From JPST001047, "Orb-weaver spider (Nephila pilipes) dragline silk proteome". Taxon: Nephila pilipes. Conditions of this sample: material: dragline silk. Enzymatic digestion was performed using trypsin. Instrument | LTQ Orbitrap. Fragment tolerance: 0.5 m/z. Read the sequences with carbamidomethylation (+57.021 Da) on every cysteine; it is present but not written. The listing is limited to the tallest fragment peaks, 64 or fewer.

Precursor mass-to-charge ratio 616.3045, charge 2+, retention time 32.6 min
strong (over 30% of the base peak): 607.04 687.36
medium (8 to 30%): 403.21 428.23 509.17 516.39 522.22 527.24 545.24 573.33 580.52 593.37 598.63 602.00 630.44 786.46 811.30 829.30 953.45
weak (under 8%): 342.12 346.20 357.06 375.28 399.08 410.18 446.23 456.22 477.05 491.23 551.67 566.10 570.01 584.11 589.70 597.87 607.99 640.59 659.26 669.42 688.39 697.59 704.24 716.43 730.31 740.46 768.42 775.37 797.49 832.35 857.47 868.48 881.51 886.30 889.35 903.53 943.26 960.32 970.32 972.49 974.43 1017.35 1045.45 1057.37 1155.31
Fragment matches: 346.20 (y3); 357.06 (b4-18); 375.28 (b4); 403.21 (y4); 428.23 (b5-18); 446.23 (b5); 516.39 (y5); 522.22 (y12^2); 527.24 (b6-18); 545.24 (b6); 573.33 (y6); 607.04 (p-18^2); 630.44 (y7); 659.26 (b8); 687.36 (y8); 716.43 (b9); 768.42 (y9-18); 786.46 (y9); 829.30 (b10); 857.47 (y10); 868.48 (b11-18); 972.49 (y11)
Putative peptide: STADAVGGGLGGNR (99%)
PTMs: none; Formula: C48H82N18O20; Monoisotopic mass: 1230.5953 Da; Share of listed intensity explained: 62%; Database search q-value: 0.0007; Protein match: Uncharacterized protein (NPIL_72661, A0A8X6MMH5); Residues: 726-739; Measured neutral mass: 1230.594 Da; Residues the ladder does not order: S1-T2, G12-R14